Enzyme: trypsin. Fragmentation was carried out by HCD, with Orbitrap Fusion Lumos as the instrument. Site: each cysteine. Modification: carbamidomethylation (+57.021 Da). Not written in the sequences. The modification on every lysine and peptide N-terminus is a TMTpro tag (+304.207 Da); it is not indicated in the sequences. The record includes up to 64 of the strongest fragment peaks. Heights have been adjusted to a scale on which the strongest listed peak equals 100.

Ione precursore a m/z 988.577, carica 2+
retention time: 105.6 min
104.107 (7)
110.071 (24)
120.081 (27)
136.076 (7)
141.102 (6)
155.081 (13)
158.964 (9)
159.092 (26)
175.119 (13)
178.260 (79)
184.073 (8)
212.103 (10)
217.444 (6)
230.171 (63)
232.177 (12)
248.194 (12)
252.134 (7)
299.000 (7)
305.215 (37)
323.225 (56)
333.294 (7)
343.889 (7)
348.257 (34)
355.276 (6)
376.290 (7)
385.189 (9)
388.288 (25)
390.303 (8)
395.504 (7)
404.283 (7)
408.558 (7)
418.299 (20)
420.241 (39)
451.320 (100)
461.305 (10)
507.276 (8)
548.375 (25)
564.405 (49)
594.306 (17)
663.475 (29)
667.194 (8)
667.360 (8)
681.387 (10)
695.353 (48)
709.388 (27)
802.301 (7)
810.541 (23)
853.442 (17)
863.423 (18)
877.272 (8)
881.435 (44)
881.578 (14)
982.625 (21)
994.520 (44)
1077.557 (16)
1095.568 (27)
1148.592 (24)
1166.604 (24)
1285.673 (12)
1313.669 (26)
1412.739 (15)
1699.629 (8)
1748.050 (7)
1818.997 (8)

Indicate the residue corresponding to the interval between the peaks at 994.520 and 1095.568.
The distance between the peaks is 101.048, which fits the residue mass of threonine (T), 101.048.

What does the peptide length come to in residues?
Residue count: 12.

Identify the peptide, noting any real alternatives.
DSSTWLTAFVLK (0.99)

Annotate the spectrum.
| m/z | ion |
|---|---|
| 120.08 | imm F |
| 159.09 | imm W |
| 305.22 | whole tag |
| 420.24 | b1 |
| 451.32 | y1 |
| 507.28 | b2 |
| 564.41 | y2 |
| 594.31 | b3 |
| 663.48 | y3 |
| 667.36 | a4 |
| 695.35 | b4 |
| 810.54 | y4 |
| 853.44 | a5 |
| 863.42 | b5-18 |
| 881.44 | b5 |
| 881.58 | y5 |
| 982.63 | y6 |
| 994.52 | b6 |
| 1077.56 | b7-18 |
| 1095.57 | b7 |
| 1148.59 | b8-18 |
| 1166.60 | b8 |
| 1285.67 | a9 |
| 1313.67 | b9 |
| 1412.74 | b10 |